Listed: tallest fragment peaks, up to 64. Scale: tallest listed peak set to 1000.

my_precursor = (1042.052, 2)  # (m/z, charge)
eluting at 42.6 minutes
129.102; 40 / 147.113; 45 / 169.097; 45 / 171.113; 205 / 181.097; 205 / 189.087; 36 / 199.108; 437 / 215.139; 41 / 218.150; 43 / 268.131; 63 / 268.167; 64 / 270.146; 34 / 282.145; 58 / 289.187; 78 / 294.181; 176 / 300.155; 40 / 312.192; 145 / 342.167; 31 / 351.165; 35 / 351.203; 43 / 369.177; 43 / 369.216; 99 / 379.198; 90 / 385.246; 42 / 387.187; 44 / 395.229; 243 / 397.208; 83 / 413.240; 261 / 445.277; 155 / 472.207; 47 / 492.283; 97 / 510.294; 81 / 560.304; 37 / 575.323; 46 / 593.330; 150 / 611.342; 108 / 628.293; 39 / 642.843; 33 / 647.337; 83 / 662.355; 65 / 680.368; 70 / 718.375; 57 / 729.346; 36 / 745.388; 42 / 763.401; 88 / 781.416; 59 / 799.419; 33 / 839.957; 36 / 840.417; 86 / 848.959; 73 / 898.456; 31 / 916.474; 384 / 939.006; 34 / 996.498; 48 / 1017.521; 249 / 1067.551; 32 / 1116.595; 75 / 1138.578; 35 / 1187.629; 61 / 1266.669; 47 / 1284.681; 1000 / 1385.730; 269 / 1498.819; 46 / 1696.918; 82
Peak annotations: 147.113 -> y1+ | 218.150 -> y2+ | 289.187 -> y3+ | 445.277 -> y5+ | 560.304 -> y6+ | 647.337 -> y7+ | 718.375 -> y8+ | 916.474 -> y10+ | 1017.521 -> y11+ | 1116.595 -> y12+ | 1187.629 -> y13+ | 1284.681 -> y14+ | 642.843 -> y14++ | 1385.730 -> y15+ | 1498.819 -> y16+ | 1696.918 -> y18+ | 848.959 -> y18++ | 189.087 -> b2+ | 387.187 -> b4+ | 799.419 -> b8+ | 129.102 -> y1-H2O+ | 898.456 -> y10-H2O+ | 1266.669 -> y14-H2O+ | 839.957 -> y18-H2O++ | 939.006 -> y20-H2O++ | 268.131 -> b3-H2O+ | 369.177 -> b4-H2O+ | 680.368 -> b7-H2O+ | 781.416 -> b8-H2O+ | 169.097 -> internal PA | 171.113 -> internal AV | 181.097 -> internal TP-H2O | 199.108 -> internal TP | 215.139 -> internal TL | 268.167 -> internal PAV | 270.146 -> internal TPA | 282.145 -> internal TPT-H2O | 294.181 -> internal PTL-H2O | 300.155 -> internal TPT | 312.192 -> internal PTL | 369.216 -> internal TPAV | 397.208 -> internal TPTP | 413.240 -> internal TPTL | 472.207 -> internal PTASD | 510.294 -> internal PTPTL | 611.342 -> internal PTPTLT
Assignment: STPTPTLTPAVTPTASDGVAAK, probability 99%
PTMs: none | Formula: C90H151N23O33 | Theoretical neutral mass: 2082.0845 Da | Observed mass: 2082.089 Da

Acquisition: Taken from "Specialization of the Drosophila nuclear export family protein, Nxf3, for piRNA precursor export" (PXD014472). The sample material stems from Drosophila melanogaster. Recorded for this sample: strain: w1118; material: ovary; genotype: wild type (control); time: 3-5 days old; treatment: Nxf3 immunoprecipitation; extract: anti-Nxf3 immunoprecipitate, on-bead trypsin digest. The proteins were cleaved with trypsin. How were the spectra acquired? On Q Exactive HF, using HCD.